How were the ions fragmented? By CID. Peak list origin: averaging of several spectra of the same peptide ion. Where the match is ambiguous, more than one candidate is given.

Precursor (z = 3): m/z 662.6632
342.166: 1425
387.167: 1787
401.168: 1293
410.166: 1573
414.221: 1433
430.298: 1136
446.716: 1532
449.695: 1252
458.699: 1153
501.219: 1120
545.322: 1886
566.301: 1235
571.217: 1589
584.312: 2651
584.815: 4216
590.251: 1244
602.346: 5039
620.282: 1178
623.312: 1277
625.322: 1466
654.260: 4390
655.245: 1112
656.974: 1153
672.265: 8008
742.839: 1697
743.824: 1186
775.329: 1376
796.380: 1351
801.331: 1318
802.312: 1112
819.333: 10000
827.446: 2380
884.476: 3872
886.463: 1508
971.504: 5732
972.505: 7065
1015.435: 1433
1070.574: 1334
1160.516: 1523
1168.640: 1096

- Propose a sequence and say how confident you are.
  HSVSC[+57.0215]TFPVSGPQGN[+0.9840]GLLK
Conf.: 99%
Not ruled out: none

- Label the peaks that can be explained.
  430.30 -> y4 | 545.32 -> y5 | 602.35 -> y6 | 827.45 -> y8 | 414.22 -> y8++ | 884.48 -> y9 | 971.50 -> y10 | 1070.57 -> y11 | 584.31 -> y12++ | 571.22 -> b5 | 672.27 -> b6 | 819.33 -> b7 | 410.17 -> b7++ | 458.70 -> b8++ | 1015.44 -> b9 | 654.26 -> b6-H2O | 801.33 -> b7-H2O | 401.17 -> b7-H2O++ | 449.70 -> b8-H2O++ | 656.97 -> precursor-NH3+++